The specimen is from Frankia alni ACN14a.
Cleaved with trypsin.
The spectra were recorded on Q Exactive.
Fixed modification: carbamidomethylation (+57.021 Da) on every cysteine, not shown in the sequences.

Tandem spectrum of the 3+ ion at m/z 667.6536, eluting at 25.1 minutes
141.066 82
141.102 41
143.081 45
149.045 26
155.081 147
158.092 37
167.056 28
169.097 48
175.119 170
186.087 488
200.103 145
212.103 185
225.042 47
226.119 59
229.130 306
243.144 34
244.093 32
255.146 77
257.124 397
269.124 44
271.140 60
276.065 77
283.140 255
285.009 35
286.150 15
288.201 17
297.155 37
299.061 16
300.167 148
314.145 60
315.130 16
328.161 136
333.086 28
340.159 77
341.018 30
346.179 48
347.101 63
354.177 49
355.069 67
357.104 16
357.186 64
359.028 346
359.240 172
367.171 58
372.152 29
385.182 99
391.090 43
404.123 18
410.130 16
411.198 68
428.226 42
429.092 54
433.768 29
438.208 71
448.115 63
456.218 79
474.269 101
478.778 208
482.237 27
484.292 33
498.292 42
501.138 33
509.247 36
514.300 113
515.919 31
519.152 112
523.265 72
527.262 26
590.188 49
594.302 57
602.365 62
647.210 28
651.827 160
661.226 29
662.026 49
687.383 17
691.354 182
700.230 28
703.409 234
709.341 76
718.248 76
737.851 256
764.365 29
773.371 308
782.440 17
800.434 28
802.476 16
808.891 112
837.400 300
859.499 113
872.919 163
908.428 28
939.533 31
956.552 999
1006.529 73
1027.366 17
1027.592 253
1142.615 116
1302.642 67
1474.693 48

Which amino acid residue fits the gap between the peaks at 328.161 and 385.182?
Taking the difference yields 57.021, in agreement with glycine (G), residue mass 57.021.

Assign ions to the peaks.
internal AP-CO 141.102; internal AA 143.081; internal PG 155.081; a3+ 158.092; internal AP 169.097; y1+ 175.119; b3+ 186.087; internal GAA 200.103; internal APG 226.119; a4+ 229.130; internal AGD 244.093; b4+ 257.124; internal AAGA 271.140; internal DC 276.065; y2+ 288.201; a5+ 300.167; internal AAGD 315.130; b5+ 328.161; internal GDC 333.086; internal CDA 347.101; a6+ 357.186; y3+ 359.240; b6-H2O+ 367.171; b6+ 385.182; internal DCD 391.090; internal AGDC 404.123; a7+ 428.226; b7-H2O+ 438.208; internal GDCD 448.115; b7+ 456.218; y4+ 474.269; y9++ 478.778; b8-H2O+ 509.247; y10++ 514.300; b8+ 527.262; y5+ 602.365; y12++ 651.827; y6+ 703.409; y13++ 709.341; y14++ 737.851; y15-H2O++ 764.365; y15++ 773.371; y7+ 802.476; y16++ 808.891; y17++ 837.400; y8+ 859.499; y18++ 872.919; y19++ 908.428; y9-NH3+ 939.533; y9+ 956.552; y10+ 1027.592; y11+ 1142.615; y12+ 1302.642; y14+ 1474.693

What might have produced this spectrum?
AGGAAGAAGDCDAPGVTKDAIR [almost certain]

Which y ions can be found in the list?
y1, y2, y3, y4, y5, y6, y7, y8, y9, y10, y11, y12, y13, y14, y15, y16, y17, y18 and y19.

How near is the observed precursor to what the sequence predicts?
Against the calculated m/z of 667.6533, the error is +0.4 ppm.